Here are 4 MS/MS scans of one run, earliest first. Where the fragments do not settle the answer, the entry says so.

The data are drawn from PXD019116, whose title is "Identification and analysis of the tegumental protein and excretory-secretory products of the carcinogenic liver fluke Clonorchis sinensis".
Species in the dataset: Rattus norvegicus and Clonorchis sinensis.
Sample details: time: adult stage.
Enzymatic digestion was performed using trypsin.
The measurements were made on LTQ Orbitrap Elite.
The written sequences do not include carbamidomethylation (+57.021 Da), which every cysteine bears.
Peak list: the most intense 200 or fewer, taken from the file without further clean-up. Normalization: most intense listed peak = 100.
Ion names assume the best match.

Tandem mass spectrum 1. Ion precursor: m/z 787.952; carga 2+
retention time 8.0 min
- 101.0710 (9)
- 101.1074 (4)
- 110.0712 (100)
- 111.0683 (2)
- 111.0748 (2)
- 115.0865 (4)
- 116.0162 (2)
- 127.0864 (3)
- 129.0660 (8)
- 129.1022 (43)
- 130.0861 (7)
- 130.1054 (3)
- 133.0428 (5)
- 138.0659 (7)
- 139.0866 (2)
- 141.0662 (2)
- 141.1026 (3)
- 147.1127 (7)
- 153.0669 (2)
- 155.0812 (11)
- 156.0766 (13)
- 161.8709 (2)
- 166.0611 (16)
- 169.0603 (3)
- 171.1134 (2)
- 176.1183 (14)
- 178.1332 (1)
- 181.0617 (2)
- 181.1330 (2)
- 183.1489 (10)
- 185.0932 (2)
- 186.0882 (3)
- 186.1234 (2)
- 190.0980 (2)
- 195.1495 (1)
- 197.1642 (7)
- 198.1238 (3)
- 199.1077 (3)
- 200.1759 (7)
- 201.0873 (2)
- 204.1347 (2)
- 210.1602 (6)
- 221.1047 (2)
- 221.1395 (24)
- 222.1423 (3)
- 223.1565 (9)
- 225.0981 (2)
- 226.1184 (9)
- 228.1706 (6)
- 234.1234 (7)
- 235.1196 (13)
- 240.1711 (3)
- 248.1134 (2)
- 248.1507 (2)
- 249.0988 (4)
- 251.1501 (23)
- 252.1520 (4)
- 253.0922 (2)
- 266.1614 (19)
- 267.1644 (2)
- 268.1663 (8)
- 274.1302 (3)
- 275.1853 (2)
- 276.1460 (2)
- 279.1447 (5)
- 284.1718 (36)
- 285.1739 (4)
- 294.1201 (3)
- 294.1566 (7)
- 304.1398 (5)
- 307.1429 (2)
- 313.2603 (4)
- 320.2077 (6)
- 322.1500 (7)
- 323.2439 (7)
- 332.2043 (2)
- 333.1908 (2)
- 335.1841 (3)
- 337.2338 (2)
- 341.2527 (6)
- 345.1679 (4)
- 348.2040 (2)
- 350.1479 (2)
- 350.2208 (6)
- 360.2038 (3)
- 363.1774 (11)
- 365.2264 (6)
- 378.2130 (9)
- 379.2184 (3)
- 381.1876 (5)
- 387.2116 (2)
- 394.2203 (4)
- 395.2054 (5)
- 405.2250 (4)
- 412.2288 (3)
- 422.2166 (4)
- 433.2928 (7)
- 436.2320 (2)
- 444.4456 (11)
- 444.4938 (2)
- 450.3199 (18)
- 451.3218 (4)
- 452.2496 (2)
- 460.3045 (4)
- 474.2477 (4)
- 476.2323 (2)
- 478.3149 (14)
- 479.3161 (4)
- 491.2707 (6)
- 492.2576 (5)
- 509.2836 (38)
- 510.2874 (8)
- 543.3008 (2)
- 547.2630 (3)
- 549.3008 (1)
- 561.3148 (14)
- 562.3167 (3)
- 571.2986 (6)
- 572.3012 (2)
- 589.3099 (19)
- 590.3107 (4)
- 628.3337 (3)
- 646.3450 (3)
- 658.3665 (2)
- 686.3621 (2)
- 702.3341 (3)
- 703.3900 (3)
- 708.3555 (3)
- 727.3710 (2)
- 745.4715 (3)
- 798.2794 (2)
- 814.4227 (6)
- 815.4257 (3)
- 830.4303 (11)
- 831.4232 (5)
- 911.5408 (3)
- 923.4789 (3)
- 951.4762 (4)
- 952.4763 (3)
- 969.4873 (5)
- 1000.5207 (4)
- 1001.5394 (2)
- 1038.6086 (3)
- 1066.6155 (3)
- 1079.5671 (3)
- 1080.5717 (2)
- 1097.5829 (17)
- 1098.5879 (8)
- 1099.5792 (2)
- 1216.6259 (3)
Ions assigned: imm(Q) = 101.0710 | a1 = 101.1074 | imm(H) = 110.0712 | imm(H)+i = 111.0748 | y1-H2O = 129.1022 | y1-NH3 = 130.0861 | y1-H2O+i = 130.1054 | y1 = 147.1127 | a2 = 200.1759 | b2-H2O = 210.1602 | b2 = 228.1706 | y2-H2O = 266.1614 | y2-H2O+i = 267.1644 | internal PGL = 268.1663 | y2 = 284.1718 | y2+i = 285.1739 | internal PSH-H2O = 304.1398 | a3 = 313.2603 | internal PSH = 322.1500 | b3-H2O = 323.2439 | b3 = 341.2527 | internal IHP = 348.2040 | internal VIH = 350.2208 | internal HPQ = 363.1774 | y3-H2O = 394.2203 | y3-NH3 = 395.2054 | internal IHPG = 405.2250 | y3 = 412.2288 | a4 = 450.3199 | a4+i = 451.3218 | internal PGLPS = 452.2496 | b4-H2O = 460.3045 | b4 = 478.3149 | b4+i = 479.3161 | y4-H2O = 491.2707 | y4-NH3 = 492.2576 | y4 = 509.2836 | y4+i = 510.2874 | internal PSHPQ = 547.2630 | y10^2 = 549.3008 | internal PGLPSH = 589.3099 | internal PGLPSH+i = 590.3107 | y5 = 646.3450 | b7 = 745.4715 | y7 = 830.4303 | b9-H2O = 911.5408 | y9 = 1000.5207 | b10 = 1066.6155 | y10-H2O = 1079.5671 | y10-H2O+i = 1080.5717 | y10 = 1097.5829 | y10+i = 1098.5879 | y11-H2O = 1216.6259
Peptide matches: {"KVIHPGLPSHPQHK": "near certain"}
Theoretical neutral mass: 1573.8841 Da

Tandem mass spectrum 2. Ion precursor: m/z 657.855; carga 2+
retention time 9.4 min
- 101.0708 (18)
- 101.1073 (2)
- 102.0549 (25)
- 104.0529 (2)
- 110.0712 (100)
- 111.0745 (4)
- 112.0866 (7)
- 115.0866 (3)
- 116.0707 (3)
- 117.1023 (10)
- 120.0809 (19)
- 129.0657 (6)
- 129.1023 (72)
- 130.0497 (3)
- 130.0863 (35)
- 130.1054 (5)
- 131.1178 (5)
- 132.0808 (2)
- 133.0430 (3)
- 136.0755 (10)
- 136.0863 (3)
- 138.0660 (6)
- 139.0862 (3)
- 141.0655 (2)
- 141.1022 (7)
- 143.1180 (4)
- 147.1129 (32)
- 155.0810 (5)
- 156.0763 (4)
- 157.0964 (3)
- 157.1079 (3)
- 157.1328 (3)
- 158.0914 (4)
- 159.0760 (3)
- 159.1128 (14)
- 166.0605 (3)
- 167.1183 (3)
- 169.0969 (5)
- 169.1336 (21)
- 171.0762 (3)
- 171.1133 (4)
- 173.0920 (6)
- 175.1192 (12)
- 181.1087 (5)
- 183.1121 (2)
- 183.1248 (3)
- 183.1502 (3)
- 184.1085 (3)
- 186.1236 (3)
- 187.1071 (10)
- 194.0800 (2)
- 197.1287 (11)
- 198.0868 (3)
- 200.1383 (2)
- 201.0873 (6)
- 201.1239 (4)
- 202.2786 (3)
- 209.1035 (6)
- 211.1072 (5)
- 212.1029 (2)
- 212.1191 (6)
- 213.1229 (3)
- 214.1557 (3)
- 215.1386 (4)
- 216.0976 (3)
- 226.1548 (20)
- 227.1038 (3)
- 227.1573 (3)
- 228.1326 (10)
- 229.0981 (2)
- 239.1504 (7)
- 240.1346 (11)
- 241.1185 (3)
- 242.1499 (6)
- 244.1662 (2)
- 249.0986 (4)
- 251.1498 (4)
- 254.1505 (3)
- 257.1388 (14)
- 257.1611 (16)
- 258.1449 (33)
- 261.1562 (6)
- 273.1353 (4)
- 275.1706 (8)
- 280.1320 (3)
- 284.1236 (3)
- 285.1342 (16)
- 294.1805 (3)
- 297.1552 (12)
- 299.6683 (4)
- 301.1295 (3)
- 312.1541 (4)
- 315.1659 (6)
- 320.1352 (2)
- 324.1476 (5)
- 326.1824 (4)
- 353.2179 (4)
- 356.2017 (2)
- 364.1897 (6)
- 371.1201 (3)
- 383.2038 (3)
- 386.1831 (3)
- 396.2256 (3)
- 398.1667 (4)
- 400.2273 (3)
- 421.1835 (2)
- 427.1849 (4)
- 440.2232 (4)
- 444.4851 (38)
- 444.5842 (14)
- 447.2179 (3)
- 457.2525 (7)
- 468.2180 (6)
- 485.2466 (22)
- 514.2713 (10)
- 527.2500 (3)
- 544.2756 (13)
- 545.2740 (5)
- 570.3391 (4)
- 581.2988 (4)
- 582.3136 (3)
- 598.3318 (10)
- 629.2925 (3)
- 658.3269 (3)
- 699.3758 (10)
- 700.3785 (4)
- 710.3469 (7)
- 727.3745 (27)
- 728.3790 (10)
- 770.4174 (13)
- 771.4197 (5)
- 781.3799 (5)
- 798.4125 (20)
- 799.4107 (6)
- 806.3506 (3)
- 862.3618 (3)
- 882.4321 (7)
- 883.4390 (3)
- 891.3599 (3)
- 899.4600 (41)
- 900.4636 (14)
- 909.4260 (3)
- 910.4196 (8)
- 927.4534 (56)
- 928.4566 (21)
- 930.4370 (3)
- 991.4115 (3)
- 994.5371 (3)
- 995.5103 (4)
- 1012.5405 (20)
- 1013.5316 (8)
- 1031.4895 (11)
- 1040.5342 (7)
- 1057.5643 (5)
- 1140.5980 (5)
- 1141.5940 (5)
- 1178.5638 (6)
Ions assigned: imm(Q) = 101.0708 | imm(K) = 101.1073 | imm(E) = 102.0549 | imm(R-NH3) = 112.0866 | y1-H2O = 129.1023 | y1-NH3 = 130.0863 | y1-H2O+i = 130.1054 | y1 = 147.1129 | y2-H2O = 257.1611 | y2-NH3 = 258.1449 | y2 = 275.1706 | b5^2 = 299.6683 | b3 = 356.2017 | b6^2 = 364.1897 | a4 = 457.2525 | b4-NH3 = 468.2180 | b4 = 485.2466 | a5 = 570.3391 | b5-NH3 = 581.2988 | b5 = 598.3318 | y6-H2O = 699.3758 | y6-H2O+i = 700.3785 | b6-NH3 = 710.3469 | b6 = 727.3745 | b6+i = 728.3790 | a7 = 770.4174 | a7+i = 771.4197 | b7-NH3 = 781.3799 | b7 = 798.4125 | b7+i = 799.4107 | a8 = 899.4600 | a8+i = 900.4636 | b8-NH3 = 910.4196 | b8 = 927.4534 | b8+i = 928.4566 | a9 = 1012.5405 | b9 = 1040.5342 | y10-H2O = 1140.5980 | y10-H2O+i = 1141.5940
Peptide matches: {"RAQEIEAELQK": "near certain"}
Theoretical neutral mass: 1313.6939 Da

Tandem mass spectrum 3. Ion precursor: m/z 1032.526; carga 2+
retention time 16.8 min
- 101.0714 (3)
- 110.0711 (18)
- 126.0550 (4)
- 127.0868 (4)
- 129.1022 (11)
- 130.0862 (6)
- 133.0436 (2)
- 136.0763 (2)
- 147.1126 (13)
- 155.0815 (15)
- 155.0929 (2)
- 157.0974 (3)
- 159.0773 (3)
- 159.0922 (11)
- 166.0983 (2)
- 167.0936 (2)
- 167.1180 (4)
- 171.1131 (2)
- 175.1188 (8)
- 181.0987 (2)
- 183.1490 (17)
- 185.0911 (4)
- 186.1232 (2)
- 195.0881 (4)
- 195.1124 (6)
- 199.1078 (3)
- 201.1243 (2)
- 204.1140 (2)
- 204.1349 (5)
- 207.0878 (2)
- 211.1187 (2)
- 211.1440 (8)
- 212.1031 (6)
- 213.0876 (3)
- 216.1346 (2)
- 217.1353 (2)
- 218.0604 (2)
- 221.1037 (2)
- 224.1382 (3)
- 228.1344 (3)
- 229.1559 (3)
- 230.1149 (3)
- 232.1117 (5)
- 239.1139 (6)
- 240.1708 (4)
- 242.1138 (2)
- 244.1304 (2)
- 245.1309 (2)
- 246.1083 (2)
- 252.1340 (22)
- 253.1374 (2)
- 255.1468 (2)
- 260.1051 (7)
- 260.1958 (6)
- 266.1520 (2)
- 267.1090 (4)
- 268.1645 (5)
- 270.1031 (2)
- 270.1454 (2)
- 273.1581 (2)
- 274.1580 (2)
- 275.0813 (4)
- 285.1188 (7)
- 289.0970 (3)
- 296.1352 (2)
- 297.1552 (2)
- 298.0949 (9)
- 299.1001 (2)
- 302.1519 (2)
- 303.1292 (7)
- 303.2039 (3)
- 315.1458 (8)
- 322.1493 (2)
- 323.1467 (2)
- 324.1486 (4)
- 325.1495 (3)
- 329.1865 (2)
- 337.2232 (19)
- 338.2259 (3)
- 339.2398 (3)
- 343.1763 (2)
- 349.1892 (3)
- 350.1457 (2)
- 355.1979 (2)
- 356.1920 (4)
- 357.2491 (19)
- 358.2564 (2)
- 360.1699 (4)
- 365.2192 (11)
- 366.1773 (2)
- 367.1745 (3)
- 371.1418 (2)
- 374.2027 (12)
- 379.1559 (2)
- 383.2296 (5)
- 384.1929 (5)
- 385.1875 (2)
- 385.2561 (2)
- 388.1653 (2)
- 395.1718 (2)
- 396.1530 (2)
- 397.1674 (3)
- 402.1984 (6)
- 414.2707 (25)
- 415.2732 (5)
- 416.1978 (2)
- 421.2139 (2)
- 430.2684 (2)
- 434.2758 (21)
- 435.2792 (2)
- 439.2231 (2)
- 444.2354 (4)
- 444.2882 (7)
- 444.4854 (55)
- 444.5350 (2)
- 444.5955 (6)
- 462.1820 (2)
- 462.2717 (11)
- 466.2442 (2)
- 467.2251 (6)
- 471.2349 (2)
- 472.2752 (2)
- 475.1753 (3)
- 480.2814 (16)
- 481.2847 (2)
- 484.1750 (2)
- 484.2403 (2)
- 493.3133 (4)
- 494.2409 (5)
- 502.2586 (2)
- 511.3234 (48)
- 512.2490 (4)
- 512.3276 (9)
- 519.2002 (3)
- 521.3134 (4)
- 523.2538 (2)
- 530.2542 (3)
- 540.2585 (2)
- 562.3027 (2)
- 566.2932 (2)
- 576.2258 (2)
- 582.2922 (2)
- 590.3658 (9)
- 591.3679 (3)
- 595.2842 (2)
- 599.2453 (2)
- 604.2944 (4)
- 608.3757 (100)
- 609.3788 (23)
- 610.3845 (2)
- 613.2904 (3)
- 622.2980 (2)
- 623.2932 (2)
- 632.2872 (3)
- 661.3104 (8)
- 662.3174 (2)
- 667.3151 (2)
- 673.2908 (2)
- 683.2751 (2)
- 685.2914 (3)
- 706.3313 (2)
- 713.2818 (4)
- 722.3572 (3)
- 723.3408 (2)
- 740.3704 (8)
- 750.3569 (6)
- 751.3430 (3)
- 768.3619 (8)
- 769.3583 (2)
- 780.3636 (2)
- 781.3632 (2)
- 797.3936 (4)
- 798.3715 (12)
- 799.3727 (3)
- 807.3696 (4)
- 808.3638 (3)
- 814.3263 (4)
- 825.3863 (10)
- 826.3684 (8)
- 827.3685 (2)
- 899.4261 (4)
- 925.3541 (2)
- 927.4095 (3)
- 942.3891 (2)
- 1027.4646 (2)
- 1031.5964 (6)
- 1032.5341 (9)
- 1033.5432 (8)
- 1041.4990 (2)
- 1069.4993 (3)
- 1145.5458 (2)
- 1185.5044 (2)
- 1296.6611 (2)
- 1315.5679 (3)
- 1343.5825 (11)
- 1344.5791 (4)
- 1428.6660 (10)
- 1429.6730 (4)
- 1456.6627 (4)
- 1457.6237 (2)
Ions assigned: imm(Q) = 101.0714 | imm(H) = 110.0711 | y1-H2O = 129.1022 | y1-NH3 = 130.0862 | imm(C(cam)) = 133.0436 | y1 = 147.1126 | b2 = 159.0773 | internal GGI = 228.1344 | internal SGV = 244.1304 | b3 = 246.1083 | internal PPG = 252.1340 | internal PPG+i = 253.1374 | y2 = 260.1958 | internal GIP = 268.1645 | internal CGG = 275.0813 | b4-H2O = 285.1188 | internal THG = 296.1352 | internal GPF = 302.1519 | b4 = 303.1292 | y3-H2O = 339.2398 | internal PPGP = 349.1892 | y3 = 357.2491 | internal GIPP = 365.2192 | internal QTH = 367.1745 | a5 = 374.2027 | internal CGGI = 388.1653 | b5 = 402.1984 | y4 = 414.2707 | y4+i = 415.2732 | internal GPFC = 462.1820 | internal PPGPI = 462.2717 | a6 = 502.2586 | y5 = 511.3234 | b6-H2O = 512.2490 | y5+i = 512.3276 | internal PFCGG = 519.2002 | b6 = 530.2542 | y6 = 608.3757 | y6+i = 609.3788 | y6+2i = 610.3845 | b7-H2O = 613.2904 | internal PFCGGI = 632.2872 | a8 = 740.3704 | b8-H2O = 750.3569 | b8-NH3 = 751.3430 | b8 = 768.3619 | b8+i = 769.3583 | a9 = 797.3936 | b9-H2O = 807.3696 | b9 = 825.3863 | b11 = 1069.4993 | b14 = 1343.5825 | b14+i = 1344.5791 | a15 = 1428.6660 | a15+i = 1429.6730 | b15 = 1456.6627
Peptide matches: {"TGSGVQTHGPFCGGIPPGPIK": "near certain"}
Theoretical neutral mass: 2063.0258 Da

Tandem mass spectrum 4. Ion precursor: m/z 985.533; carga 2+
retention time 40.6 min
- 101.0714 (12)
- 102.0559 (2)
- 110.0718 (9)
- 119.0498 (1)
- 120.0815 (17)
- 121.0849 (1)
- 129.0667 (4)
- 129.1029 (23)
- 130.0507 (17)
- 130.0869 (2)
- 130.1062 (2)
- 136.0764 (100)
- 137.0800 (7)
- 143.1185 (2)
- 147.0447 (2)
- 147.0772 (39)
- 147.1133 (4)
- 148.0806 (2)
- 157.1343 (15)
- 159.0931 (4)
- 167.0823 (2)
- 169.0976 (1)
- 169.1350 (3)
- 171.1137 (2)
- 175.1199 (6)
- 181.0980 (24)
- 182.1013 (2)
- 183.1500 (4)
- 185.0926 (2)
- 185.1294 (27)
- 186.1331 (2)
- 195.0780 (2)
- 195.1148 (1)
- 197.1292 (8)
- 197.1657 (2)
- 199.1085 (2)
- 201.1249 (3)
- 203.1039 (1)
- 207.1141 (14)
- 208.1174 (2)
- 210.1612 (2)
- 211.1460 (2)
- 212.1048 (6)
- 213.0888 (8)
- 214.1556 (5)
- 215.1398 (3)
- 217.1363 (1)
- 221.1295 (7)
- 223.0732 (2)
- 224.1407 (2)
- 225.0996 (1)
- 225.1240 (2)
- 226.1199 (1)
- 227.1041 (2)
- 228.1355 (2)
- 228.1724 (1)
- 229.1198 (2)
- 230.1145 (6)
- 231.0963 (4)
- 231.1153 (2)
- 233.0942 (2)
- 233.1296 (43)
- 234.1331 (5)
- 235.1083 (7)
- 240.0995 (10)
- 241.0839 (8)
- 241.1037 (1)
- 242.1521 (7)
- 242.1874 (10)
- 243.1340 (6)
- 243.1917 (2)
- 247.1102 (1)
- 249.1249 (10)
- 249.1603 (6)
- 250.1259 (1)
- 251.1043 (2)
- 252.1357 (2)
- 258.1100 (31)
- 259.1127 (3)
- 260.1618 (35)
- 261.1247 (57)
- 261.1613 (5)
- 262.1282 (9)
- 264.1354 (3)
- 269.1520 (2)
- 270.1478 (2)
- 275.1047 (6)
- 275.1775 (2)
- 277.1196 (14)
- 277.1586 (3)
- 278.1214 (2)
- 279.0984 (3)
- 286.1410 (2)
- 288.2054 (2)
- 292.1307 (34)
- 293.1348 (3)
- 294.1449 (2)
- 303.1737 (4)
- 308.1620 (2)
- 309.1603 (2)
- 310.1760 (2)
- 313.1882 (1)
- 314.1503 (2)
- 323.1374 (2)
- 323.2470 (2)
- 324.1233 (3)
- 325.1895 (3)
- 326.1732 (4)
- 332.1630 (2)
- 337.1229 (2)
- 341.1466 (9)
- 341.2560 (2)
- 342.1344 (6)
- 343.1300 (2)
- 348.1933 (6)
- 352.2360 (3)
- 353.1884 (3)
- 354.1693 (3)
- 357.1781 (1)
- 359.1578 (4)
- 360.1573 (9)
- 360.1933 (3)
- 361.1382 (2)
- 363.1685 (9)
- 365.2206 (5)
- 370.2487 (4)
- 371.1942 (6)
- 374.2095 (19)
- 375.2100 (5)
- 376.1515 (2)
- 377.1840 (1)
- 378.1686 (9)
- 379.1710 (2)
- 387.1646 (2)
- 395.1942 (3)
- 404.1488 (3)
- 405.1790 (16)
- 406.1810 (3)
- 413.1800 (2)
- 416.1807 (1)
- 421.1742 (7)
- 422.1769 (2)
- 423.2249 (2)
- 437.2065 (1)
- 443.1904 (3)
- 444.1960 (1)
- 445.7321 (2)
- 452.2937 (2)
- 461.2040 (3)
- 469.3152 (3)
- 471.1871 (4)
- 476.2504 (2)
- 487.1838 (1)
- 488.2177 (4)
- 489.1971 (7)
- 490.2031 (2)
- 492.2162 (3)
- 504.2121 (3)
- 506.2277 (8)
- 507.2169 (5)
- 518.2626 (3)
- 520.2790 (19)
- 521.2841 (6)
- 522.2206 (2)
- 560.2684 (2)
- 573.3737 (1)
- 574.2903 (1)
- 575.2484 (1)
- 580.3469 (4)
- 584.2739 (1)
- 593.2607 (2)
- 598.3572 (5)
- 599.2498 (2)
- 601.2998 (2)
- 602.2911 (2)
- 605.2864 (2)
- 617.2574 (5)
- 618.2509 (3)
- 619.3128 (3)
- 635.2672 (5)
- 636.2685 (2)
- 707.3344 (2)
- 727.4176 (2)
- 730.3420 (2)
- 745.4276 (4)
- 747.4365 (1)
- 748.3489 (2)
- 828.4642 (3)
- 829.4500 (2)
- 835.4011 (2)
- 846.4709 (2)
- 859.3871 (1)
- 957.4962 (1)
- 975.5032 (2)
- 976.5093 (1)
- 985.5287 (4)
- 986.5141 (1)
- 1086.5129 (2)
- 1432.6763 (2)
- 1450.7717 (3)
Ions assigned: imm(Q) = 101.0714 | imm(E) = 102.0559 | imm(F) = 120.0815 | imm(F)+i = 121.0849 | y1-H2O = 129.0667 | y1-NH3 = 130.0507 | imm(Y) = 136.0764 | imm(Y)+i = 137.0800 | y1 = 147.0772 | y1+i = 148.0806 | a2 = 157.1343 | b2 = 185.1294 | b2+i = 186.1331 | y2-H2O = 242.1521 | y2-NH3 = 243.1340 | y2 = 260.1618 | internal QET-H2O = 341.1466 | internal LKV = 341.2560 | b3 = 348.1933 | internal QET = 359.1578 | internal ETF-H2O = 360.1573 | internal VPY = 360.1933 | internal AYQ = 363.1685 | internal QLK = 370.2487 | internal EQL = 371.1942 | internal PYL = 374.2095 | internal PYL+i = 375.2100 | internal ETF = 378.1686 | internal ETF+i = 379.1710 | internal FEQ = 405.1790 | internal FEQ+i = 406.1810 | internal YQE = 421.1742 | internal YQE+i = 422.1769 | y3 = 423.2249 | internal QLKV = 469.3152 | b4 = 476.2504 | internal QETF = 506.2277 | internal FEQL = 518.2626 | y4 = 520.2790 | y4+i = 521.2841 | internal YQET = 522.2206 | y6 = 747.4365 | b7-H2O = 835.4011 | precursor^2 = 985.5287 | b12 = 1450.7717
Peptide matches: {"IAYQETFEQLKVPYLQ": "long shot"}